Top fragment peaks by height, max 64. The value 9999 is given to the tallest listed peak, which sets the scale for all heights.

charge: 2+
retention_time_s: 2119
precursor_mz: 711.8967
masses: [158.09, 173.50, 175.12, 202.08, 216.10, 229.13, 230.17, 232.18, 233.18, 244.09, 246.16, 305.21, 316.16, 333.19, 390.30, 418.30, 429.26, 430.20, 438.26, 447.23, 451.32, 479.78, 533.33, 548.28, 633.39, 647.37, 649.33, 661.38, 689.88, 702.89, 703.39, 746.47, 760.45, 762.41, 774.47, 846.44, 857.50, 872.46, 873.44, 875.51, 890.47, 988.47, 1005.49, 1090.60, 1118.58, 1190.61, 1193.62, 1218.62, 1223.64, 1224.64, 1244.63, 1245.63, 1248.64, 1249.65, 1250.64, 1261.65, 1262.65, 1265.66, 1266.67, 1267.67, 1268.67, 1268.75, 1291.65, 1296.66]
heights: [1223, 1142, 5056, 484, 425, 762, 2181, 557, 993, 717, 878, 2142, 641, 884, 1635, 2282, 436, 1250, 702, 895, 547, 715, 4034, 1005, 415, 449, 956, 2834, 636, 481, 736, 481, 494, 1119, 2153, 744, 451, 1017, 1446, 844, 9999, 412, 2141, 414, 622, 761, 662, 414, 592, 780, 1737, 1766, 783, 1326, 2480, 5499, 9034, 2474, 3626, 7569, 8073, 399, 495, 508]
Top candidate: [TMTpro]-LDQLTTNSAR, probability 0.99
PTMs: a TMTpro tag on the N-terminus
Molecular formula: C53[13C]7H104N16[15N]2O21
Intensity explained: 46%
Bond coverage: 9 of 9
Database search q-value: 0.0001
Protein match: Glial fibrillary acidic protein (Gfap, P47819)
Organism: Rattus norvegicus
Neutral mass: 1421.779 Da
Identified fragments: {"y1": 175.12, "y2": 246.16, "y3": 333.19, "y4": 447.23, "y5": 548.28, "y6": 649.33, "y7": 762.41, "y8": 890.47, "y9": 1005.49, "b1": 418.30, "b2": 533.33, "b3": 661.38, "b4": 774.47, "b5": 875.51, "b7": 1090.60, "y1-NH3": 158.09, "y2-NH3": 229.13, "y3-NH3": 316.16, "y4-NH3": 430.20, "y8-H2O": 872.46, "y8-NH3": 873.44, "y9-NH3": 988.47, "b5-H2O": 857.50, "a1": 390.30, "a3": 633.39, "a4": 746.47, "p-H2O(2+)": 702.89, "p-NH3(2+)": 703.39, "int(NS)": 202.08, "int(TN)": 216.10, "int(DQ)": 244.09, "tag ion": 305.21}

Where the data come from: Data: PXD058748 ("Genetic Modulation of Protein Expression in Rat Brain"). The specimen is from Rattus norvegicus. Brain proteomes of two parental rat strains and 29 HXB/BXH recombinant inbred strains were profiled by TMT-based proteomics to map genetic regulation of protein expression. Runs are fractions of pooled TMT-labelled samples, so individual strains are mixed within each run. Recorded for this sample: material: whole brain. The digestion used trypsin. The mass spectrometer used was Orbitrap Fusion, with HCD as the fragmentation method.